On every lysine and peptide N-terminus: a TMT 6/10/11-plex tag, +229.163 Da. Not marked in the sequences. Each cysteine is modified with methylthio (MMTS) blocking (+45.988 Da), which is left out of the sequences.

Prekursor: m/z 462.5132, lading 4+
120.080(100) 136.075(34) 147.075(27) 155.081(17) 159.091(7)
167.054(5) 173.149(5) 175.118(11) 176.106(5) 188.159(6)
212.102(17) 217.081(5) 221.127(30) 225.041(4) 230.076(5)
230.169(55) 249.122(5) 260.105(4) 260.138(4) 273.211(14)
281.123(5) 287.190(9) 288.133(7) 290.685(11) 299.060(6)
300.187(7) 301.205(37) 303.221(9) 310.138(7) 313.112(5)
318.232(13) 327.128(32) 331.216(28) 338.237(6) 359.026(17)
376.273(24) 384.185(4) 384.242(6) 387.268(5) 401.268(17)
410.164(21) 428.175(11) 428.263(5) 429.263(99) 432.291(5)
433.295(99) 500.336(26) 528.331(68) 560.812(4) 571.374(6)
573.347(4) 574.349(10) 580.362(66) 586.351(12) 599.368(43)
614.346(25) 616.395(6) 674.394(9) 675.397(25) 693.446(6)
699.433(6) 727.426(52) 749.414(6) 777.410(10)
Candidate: AQVAQPGGDTIFGK (99%)
Modified residues: only the fixed ones; Calculated mass: 1846.0354 Da; Mass error: -6.4 ppm; Bonds covered: 9 of 13; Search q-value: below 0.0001; Neutral mass: 1846.024 Da
Peak labels:
120.080(100)[imm(F)] 136.075(34)[none] 147.075(27)[none] 155.081(17)[internal-PG] 159.091(7)[none]
167.054(5)[none] 173.149(5)[none] 175.118(11)[none] 176.106(5)[none] 188.159(6)[none]
212.102(17)[internal-PGG] 217.081(5)[internal-DT] 221.127(30)[none] 225.041(4)[none] 230.076(5)[internal-GGD]
230.169(55)[whole tag] 249.122(5)[none] 260.105(4)[none] 260.138(4)[none] 273.211(14)[a1]
281.123(5)[none] 287.190(9)[none] 288.133(7)[none] 290.685(11)[y3++] 299.060(6)[none]
300.187(7)[none] 301.205(37)[b1] 303.221(9)[none] 310.138(7)[none] 313.112(5)[none]
318.232(13)[none] 327.128(32)[internal-PGGD] 331.216(28)[none] 338.237(6)[none] 359.026(17)[none]
376.273(24)[y1] 384.185(4)[none] 384.242(6)[none] 387.268(5)[none] 401.268(17)[a2]
410.164(21)[none] 428.175(11)[internal-PGGDT] 428.263(5)[none] 429.263(99)[b2] 432.291(5)[none]
433.295(99)[y2] 500.336(26)[a3] 528.331(68)[b3] 560.812(4)[y9++] 571.374(6)[a4]
573.347(4)[none] 574.349(10)[none] 580.362(66)[y3] 586.351(12)[none] 599.368(43)[b4]
614.346(25)[none] 616.395(6)[none] 674.394(9)[none] 675.397(25)[none] 693.446(6)[y4]
699.433(6)[a5] 727.426(52)[b5] 749.414(6)[none] 777.410(10)[none]

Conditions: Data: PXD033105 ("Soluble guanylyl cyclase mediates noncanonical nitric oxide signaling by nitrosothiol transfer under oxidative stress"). Species listed for the study: Mus musculus and Rattus norvegicus. Proteins were cut into peptides with trypsin. Mass spectrometer: Q Exactive HF.